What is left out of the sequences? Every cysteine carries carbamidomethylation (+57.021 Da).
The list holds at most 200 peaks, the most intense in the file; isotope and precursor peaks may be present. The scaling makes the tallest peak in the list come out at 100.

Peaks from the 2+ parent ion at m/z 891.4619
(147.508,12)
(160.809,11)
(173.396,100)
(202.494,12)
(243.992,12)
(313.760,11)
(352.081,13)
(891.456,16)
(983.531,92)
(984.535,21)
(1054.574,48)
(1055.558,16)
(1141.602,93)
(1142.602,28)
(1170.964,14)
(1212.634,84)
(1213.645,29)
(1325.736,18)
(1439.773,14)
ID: EAAANLASAPIQQVENR
Conf.: probable, 90%
Other candidates: none found
Modified residues: none
Elemental formula: C74H124N24O27
Calculated monoisotopic mass: 1780.9068 Da
Share of listed intensity explained: 66%
Backbone bonds with an ion: 6 of 16
Measured neutral mass: 1780.909 Da
Ions assigned:
983.531: y8
984.535: y8 isotope
1054.574: y9
1141.602: y10
1142.602: y10 isotope
1212.634: y11
1213.645: y11 isotope
1325.736: y12
1439.773: y13

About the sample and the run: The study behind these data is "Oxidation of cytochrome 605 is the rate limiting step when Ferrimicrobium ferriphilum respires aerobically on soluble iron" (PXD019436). Species: Ferrimicrobium acidiphilum DSM 19497. Experimental condition: run type: fraction series; strain: DSM 19497; material: cells; fraction: basic reverse phase fraction 06. The proteins underwent trypsin digestion. MS instrument: Orbitrap Fusion | fragmentation: HCD.